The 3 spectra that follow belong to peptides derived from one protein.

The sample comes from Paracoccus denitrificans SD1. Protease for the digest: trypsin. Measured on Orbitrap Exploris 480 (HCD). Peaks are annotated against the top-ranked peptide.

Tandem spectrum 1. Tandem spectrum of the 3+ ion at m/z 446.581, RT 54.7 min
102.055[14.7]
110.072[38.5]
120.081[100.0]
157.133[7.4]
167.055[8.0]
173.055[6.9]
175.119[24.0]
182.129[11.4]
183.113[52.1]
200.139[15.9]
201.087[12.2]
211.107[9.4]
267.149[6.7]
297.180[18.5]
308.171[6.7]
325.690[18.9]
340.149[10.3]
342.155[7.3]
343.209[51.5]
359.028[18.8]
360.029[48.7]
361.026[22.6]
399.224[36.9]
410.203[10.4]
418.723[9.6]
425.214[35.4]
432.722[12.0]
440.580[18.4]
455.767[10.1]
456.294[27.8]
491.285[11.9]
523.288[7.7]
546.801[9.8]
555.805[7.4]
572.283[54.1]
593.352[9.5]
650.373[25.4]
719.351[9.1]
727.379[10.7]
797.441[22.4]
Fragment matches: y(1) +R = 175.119; y(3) +PA = 343.209; y(4) +L = 456.294; y(5) +H = 593.352; y(5)++ = 297.180; y(6) +G = 650.373; y(6)++ = 325.690; y(7) +F = 797.441; y(7)++ = 399.224; y(8)++ +I = 455.767; y(9)++ +A = 491.285; y(10)++ +E = 555.805; b(10)++ = 546.801; b(2)-NH3 = 211.107; b(3)-NH3 = 340.149; b(4)-H2O = 410.203; b(5)-H2O = 523.288; b(7)-H2O = 727.379; b(8)-H2O++ = 432.722; a(2) = 200.139; parent-H2O+++ = 440.580; int(EA) = 201.087; int(GHL) = 308.171; int(FGH) = 342.155; imm. E = 102.055; imm. H = 110.072; imm. F = 120.081
Ranking:
1. QVEAIFGHLPAR (secure)

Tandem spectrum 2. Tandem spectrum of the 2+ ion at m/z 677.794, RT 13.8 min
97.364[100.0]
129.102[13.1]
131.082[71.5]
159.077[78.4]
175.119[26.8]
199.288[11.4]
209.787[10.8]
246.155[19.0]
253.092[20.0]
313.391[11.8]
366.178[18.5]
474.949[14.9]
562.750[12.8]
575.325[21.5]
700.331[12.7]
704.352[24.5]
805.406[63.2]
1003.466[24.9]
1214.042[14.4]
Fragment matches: y(1) +R = 175.119; y(2) +A = 246.155; y(6) = 704.352; y(7) +T = 805.406; b(2) +SA = 159.077; y(9)-CH4SO = 1003.466; a(2) = 131.082
Ranking:
1. SAEDM[Oxidation]TETEVAR (secure)

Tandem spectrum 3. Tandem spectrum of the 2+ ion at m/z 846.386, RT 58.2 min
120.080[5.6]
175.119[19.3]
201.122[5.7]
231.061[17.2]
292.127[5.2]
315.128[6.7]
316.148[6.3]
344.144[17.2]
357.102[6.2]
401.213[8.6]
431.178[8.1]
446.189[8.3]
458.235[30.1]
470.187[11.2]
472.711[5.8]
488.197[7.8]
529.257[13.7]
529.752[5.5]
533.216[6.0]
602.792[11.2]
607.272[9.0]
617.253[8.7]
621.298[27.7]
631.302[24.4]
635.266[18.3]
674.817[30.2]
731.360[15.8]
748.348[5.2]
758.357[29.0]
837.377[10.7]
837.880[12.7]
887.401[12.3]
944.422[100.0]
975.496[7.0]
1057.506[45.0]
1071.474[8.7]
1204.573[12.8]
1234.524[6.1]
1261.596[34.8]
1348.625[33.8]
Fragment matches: y(1) +R = 175.119; y(3) +PE = 401.213; y(4) +G = 458.235; y(5) +Y = 621.298; y(6) +H = 758.357; y(7) +E = 887.401; y(8) +G = 944.422; y(8)++ = 472.711; y(9) +I = 1057.506; y(9)++ = 529.257; y(10) +F = 1204.573; y(10)++ = 602.792; y(11) +G = 1261.596; y(11)++ = 631.302; y(12) +S = 1348.625; y(12)++ = 674.817; y(13)++ +L = 731.360; b(2) +DD = 231.061; b(3) +L = 344.144; b(4) +S = 431.178; b(5) +G = 488.197; b(6) +F = 635.266; b(7) +I = 748.348; b(10) +GEH = 1071.474; b(5)-H2O = 470.187; b(6)-H2O = 617.253; a(3) = 316.148; a(6) = 607.272; parent-H2O++ = 837.377; parent-NH3++ = 837.880; int(LS) = 201.122; int(SGF) = 292.127; imm. F = 120.080
Ranking:
1. DDLSGFIGEHYGPER (secure)

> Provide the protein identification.
Peptidase M16 domain protein (Pden_4314, A1BA34).

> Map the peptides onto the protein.
DDLSGFIGEHYGPER (171-185), QVEAIFGHLPAR (202-213), SAEDMTETEVAR (323-334).

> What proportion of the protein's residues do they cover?
That is 39 of 421 residues, so 9%.